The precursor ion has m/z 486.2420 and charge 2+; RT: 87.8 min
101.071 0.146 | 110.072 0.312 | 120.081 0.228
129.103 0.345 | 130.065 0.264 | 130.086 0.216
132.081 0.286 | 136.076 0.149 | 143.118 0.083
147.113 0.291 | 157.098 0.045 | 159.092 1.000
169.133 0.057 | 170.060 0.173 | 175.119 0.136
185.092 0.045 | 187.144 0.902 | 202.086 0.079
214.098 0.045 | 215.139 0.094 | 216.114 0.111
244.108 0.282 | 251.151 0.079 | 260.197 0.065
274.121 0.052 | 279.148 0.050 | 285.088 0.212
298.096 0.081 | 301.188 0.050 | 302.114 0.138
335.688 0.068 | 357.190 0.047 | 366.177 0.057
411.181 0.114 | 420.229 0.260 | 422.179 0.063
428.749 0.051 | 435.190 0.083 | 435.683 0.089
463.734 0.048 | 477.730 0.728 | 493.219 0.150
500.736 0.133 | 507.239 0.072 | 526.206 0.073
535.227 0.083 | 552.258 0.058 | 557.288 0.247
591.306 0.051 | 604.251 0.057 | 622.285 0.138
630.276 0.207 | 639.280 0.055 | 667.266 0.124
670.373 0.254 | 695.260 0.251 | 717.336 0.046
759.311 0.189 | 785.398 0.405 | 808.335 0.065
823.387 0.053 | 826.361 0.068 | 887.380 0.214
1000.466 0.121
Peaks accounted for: 147.11 y1, 260.20 y2, 420.23 y3, 557.29 y4, 279.15 y4^2, 670.37 y5, 335.69 y5^2, 785.40 y6, 302.11 b2, 552.26 b4, 129.10 y1-H2O, 130.09 y1-NH3, 274.12 a2, 477.73 precursor-NH3^2, 366.18 internal DLH, 411.18 internal LHC(+57.02), 526.21 internal DLHC(+57.02), 110.07 imm H, 159.09 imm W
Assignment: WDLHC(+57.02)LK, probability 0.99
Mods: carbamidomethylation on C5 | Formula: C44H66N12O11S | Backbone bonds with an ion: 6 of 6 | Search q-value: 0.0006 | Protein: Monofunctional C1-tetrahydrofolate synthase, mitochondrial (MTHFD1L, A0A8V0XSP4) | Location: 307-313 | Neutral mass: 970.469 Da

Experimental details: The sample: organism: Gallus gallus; fraction: high-pH fraction 7. Protein cleavage by trypsin. The instrument in this experiment was Q Exactive; ions were fragmented by HCD.